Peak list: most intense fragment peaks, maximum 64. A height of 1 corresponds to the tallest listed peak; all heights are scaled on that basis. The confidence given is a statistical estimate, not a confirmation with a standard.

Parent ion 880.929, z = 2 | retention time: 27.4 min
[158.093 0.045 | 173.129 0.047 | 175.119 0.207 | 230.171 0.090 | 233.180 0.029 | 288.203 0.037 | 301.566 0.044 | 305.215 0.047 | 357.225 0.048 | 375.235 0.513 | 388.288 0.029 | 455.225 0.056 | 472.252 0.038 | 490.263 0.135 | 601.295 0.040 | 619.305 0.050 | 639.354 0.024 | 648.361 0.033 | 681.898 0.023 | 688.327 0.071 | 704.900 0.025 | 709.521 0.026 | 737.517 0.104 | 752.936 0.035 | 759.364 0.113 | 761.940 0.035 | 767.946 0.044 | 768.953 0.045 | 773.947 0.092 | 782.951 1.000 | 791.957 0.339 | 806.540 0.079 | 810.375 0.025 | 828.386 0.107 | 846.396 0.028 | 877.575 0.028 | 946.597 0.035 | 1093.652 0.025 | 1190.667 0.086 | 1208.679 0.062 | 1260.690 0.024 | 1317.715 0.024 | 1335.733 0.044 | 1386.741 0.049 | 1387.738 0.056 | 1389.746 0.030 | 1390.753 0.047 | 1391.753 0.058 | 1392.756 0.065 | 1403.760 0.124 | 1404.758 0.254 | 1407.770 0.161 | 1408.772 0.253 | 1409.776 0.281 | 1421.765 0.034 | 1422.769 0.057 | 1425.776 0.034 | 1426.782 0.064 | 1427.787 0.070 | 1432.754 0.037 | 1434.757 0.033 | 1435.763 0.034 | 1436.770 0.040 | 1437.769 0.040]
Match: (tmtpro)-K(tmtpro)S(ph)AS(ph)EDSIR 60%; (tmtpro)-K(tmtpro)S(ph)ASEDS(ph)IR 35%
From protein: Sodium channel protein type 2 subunit alpha (Scn2a, B1AWN6)
Residues: 525-533
Annotated peaks, taking the likeliest candidate:
[158.093 0.045 = y1-NH3 | 173.129 0.047 = unknown | 175.119 0.207 = y1 | 230.171 0.090 = unknown | 233.180 0.029 = unknown | 288.203 0.037 = y2 | 301.566 0.044 = unknown | 305.215 0.047 = tag ion | 357.225 0.048 = y3-H2O | 375.235 0.513 = y3 | 388.288 0.029 = unknown | 455.225 0.056 = unknown | 472.252 0.038 = y4-H2O | 490.263 0.135 = y4 | 601.295 0.040 = y5-H2O | 619.305 0.050 = y5 | 639.354 0.024 = unknown | 648.361 0.033 = unknown | 681.898 0.023 = unknown | 688.327 0.071 = y6-H3PO4 | 704.900 0.025 = unknown | 709.521 0.026 = a1 | 737.517 0.104 = b1 | 752.936 0.035 = unknown | 759.364 0.113 = y7-H3PO4 | 761.940 0.035 = unknown | 767.946 0.044 = unknown | 768.953 0.045 = unknown | 773.947 0.092 = unknown | 782.951 1.000 = unknown | 791.957 0.339 = unknown | 806.540 0.079 = b2-H3PO4 | 810.375 0.025 = unknown | 828.386 0.107 = unknown | 846.396 0.028 = unknown | 877.575 0.028 = b3-H3PO4 | 946.597 0.035 = unknown | 1093.652 0.025 = unknown | 1190.667 0.086 = unknown | 1208.679 0.062 = unknown | 1260.690 0.024 = unknown | 1317.715 0.024 = unknown | 1335.733 0.044 = unknown | 1386.741 0.049 = unknown | 1387.738 0.056 = unknown | 1389.746 0.030 = unknown | 1390.753 0.047 = unknown | 1391.753 0.058 = unknown | 1392.756 0.065 = unknown | 1403.760 0.124 = unknown | 1404.758 0.254 = unknown | 1407.770 0.161 = unknown | 1408.772 0.253 = unknown | 1409.776 0.281 = unknown | 1421.765 0.034 = unknown | 1422.769 0.057 = unknown | 1425.776 0.034 = unknown | 1426.782 0.064 = unknown | 1427.787 0.070 = unknown | 1432.754 0.037 = unknown | 1434.757 0.033 = unknown | 1435.763 0.034 = unknown | 1436.770 0.040 = unknown | 1437.769 0.040 = unknown]

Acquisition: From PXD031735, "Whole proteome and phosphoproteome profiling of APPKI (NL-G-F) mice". Sample species: Mus musculus. Conditions of this sample: material: brain. Proteins were proteolysed with trypsin. Instrument: Q Exactive HF, HCD.